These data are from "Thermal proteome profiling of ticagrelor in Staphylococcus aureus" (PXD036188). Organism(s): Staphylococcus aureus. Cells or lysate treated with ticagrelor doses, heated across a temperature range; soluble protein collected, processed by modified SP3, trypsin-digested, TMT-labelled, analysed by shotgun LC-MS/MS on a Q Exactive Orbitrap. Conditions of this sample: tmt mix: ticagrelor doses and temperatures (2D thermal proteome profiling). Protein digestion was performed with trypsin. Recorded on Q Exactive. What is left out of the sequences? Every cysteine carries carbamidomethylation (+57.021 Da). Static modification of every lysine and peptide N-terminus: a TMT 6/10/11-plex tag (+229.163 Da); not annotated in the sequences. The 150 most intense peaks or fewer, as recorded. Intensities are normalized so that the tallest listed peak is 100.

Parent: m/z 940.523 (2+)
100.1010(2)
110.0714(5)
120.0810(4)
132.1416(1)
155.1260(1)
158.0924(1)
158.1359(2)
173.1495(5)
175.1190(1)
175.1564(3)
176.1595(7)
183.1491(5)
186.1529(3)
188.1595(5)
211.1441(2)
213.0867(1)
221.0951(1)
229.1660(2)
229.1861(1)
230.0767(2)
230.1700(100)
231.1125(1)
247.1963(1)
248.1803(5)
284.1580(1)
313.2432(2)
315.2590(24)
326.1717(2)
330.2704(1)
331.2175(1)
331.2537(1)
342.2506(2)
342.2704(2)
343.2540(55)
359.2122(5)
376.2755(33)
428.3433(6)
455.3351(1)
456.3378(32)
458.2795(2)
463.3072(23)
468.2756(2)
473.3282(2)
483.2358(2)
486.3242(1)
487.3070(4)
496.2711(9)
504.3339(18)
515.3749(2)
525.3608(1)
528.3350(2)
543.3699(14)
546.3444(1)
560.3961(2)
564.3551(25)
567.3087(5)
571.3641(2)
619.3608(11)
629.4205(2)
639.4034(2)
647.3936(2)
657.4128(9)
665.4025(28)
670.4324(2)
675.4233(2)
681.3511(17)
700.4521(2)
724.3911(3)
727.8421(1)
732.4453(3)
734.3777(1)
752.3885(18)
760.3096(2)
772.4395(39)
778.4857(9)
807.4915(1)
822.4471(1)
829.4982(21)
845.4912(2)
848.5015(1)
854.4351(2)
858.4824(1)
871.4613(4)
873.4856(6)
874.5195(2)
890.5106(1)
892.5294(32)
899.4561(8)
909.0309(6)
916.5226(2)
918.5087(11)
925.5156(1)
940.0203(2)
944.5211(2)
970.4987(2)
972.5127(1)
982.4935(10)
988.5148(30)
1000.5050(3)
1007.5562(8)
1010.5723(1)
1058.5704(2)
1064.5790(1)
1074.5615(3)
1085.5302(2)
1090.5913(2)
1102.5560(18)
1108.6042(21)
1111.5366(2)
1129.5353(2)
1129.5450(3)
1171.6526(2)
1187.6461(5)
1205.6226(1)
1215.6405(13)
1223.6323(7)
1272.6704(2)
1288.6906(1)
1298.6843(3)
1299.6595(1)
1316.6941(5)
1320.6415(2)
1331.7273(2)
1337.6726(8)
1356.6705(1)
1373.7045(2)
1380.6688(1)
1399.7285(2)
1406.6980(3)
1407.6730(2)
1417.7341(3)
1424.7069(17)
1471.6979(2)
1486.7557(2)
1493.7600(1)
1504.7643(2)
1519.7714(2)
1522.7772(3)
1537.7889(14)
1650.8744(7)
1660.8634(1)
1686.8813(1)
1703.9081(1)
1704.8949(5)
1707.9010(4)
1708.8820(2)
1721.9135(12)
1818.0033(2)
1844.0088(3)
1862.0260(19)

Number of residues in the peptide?
The peptide is 13 residues long.

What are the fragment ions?
| m/z | ion |
|---|---|
| 376.2755 | y1 +K |
| 463.3072 | y2 +S |
| 564.3551 | y3 +T |
| 665.4025 | y4 +T |
| 778.4857 | y5 +L |
| 892.5294 | y6 +N |
| 1007.5562 | y7 +D |
| 1108.6042 | y8 +T |
| 1223.6323 | y9 +D |
| 1337.6726 | y10 +N |
| 1424.7069 | y11 +S |
| 1537.7889 | y12 +L |
| 343.2540 | b1 +L |
| 456.3378 | b2 +L |
| 543.3699 | b3 +S |
| 657.4128 | b4 +N |
| 772.4395 | b5 +D |
| 873.4856 | b6 +T |
| 988.5148 | b7 +D |
| 1102.5560 | b8 +N |
| 1215.6405 | b9 +L |
| 1316.6941 | b10 +T |
| 1417.7341 | b11 +T |
| 1504.7643 | b12 +S |
| 546.3444 | y3-H2O |
| 647.3936 | y4-H2O |
| 874.5195 | y6-H2O |
| 1090.5913 | y8-H2O |
| 1205.6226 | y9-H2O |
| 1320.6415 | y10-NH3 |
| 1406.6980 | y11-H2O |
| 1407.6730 | y11-NH3 |
| 1519.7714 | y12-H2O |
| 525.3608 | b3-H2O |
| 639.4034 | b4-H2O |
| 970.4987 | b7-H2O |
| 1085.5302 | b8-NH3 |
| 1298.6843 | b10-H2O |
| 1299.6595 | b10-NH3 |
| 1399.7285 | b11-H2O |
| 1486.7557 | b12-H2O |
| 315.2590 | a1 |
| 428.3433 | a2 |
| 515.3749 | a3 |
| 629.4205 | a4 |
| 845.4912 | a6 |
| 1074.5615 | a8 |
| 1187.6461 | a9 |
| 1288.6906 | a10 |
| 230.0767 | internal ND |
| 230.1700 | intact tag |

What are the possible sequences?
LLSNDTDNLTTSK - secure

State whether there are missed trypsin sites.
None.

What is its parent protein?
Aminomethyltransferase (gcvT, P64224), residues 72 to 84.

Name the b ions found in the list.
b1, b2, b3, b4, b5, b6, b7, b8, b9, b10, b11 and b12.

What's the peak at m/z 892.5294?
m/z: 892.5294 | Ion: y6 | Description: the last 6 residues (NLTTSK), charge 1+